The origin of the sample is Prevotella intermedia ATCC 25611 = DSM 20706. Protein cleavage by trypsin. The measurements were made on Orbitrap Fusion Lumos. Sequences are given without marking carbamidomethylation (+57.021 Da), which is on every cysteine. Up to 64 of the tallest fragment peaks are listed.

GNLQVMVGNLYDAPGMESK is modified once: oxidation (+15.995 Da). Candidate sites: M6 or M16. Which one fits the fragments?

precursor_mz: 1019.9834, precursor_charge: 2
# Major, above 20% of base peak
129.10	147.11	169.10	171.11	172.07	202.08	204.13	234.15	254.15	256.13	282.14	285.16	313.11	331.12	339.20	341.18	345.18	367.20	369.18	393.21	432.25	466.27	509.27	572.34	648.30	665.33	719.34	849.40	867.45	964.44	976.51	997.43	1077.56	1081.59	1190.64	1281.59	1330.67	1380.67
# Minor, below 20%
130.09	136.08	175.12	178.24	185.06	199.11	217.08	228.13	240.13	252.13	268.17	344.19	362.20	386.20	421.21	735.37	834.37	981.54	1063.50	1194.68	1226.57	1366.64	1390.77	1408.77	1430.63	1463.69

A modification at M6 accounts for y6 at 648.30, y7 at 719.34 and y9 at 997.43, whereas one at M16 does not. Localized to M6: GNLQVM[Oxidation]VGNLYDAPGMESK.

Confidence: firm
Fragment assignments:
m/z 129.10: y1-H2O
m/z 130.09: y1-NH3
m/z 136.08: Y immonium
m/z 147.11: y1
m/z 172.07: b2
m/z 234.15: y2
m/z 285.16: b3
m/z 345.18: y3-H2O
m/z 648.30: y6
m/z 719.34: y7
m/z 834.37: y8
m/z 997.43: y9
m/z 1463.69: y14-CH4SO